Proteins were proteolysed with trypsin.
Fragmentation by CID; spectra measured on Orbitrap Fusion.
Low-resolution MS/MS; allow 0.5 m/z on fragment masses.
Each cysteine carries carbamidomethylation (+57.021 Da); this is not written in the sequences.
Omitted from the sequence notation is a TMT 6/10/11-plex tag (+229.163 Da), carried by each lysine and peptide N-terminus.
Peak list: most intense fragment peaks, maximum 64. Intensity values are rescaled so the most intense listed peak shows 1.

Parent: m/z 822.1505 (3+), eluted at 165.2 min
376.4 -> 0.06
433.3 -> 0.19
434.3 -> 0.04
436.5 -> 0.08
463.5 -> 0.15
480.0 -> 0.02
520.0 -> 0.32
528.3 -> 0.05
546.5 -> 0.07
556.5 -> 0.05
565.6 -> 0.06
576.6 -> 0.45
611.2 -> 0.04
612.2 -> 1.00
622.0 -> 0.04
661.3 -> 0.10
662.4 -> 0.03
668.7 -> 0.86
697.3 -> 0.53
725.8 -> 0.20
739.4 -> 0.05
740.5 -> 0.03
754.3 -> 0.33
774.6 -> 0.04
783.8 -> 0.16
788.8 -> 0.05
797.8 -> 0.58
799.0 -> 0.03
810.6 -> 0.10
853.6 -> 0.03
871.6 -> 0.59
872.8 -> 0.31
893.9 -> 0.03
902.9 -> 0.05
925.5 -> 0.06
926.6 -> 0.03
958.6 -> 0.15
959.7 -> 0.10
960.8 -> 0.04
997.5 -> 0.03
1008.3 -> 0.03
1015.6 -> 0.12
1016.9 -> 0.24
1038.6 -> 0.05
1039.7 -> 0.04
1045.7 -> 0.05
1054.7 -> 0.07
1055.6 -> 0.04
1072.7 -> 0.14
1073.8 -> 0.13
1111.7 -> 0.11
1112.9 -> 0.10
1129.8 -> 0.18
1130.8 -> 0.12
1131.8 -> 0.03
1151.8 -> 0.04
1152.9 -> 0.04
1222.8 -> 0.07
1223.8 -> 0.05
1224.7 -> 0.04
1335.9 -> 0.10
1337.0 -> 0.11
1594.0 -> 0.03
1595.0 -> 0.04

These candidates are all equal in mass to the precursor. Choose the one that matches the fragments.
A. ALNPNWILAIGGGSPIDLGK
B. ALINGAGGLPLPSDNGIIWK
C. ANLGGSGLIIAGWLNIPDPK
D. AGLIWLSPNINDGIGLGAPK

(A)
For the b and y ions, the match counts are 22 for A, 4 for B, 3 for C and 2 for D.

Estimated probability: 99%
Assignments: y1 = 376.4 | y2 = 433.3 | y2 13C = 434.3 | y6^2+ = 436.5 | b6^2+ = 463.5 | y7^2+ = 480.0 | b7^2+ = 520.0 | b3 = 528.3 | y3 = 546.5 | y10-H2O^2+ = 556.5 | y10^2+ = 565.6 | b8^2+ = 576.6 | b9^2+ = 612.2 | y11^2+ = 622.0 | y4 = 661.3 | y4 13C = 662.4 | b10^2+ = 668.7 | b11^2+ = 697.3 | b12^2+ = 725.8 | b5 = 739.4 | b5 13C = 740.5 | b13^2+ = 754.3 | y5 = 774.6 | b14^2+ = 797.8 | y6-H2O = 853.6 | y6 = 871.6 | y6 13C = 872.8 | b6 = 925.5 | b6 13C = 926.6 | y7 = 958.6 | y7 13C = 959.7 | y8-H2O = 997.5 | y8 = 1015.6 | b18^2+ = 1016.9 | b7 = 1038.6 | b7 13C = 1039.7 | y9-H2O = 1054.7 | y9 = 1072.7 | y10-H2O = 1111.7 | y10-H2O 13C = 1112.9 | y10 = 1129.8 | y10 13C = 1130.8 | b8 = 1151.8 | b9 = 1222.8 | b9 13C = 1223.8 | b10 = 1335.9 | b10 13C = 1337.0 | b14 = 1594.0